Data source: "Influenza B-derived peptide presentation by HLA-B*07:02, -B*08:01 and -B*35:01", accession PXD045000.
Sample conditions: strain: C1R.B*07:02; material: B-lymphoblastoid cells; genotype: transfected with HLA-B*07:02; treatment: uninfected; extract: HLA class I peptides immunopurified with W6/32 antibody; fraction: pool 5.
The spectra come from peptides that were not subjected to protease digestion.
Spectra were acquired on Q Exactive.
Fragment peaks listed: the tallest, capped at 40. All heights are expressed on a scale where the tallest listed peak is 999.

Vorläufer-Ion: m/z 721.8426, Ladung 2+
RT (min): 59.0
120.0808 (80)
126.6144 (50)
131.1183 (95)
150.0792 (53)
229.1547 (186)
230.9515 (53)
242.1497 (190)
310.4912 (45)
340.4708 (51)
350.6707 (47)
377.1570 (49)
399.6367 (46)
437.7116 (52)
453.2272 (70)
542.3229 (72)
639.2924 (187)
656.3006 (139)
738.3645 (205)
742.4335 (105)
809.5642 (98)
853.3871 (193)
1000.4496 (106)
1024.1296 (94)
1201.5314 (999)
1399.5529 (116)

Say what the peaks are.
y3 at 453.2272; y5 at 639.2924; y6 at 738.3645; y7 at 853.3871; y8 at 1000.4496; y11 at 1201.5314; b2 at 242.1497; imm F at 120.0808

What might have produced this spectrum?
LQGGSFDVADRMF
How sure: 0.99

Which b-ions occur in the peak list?
b2.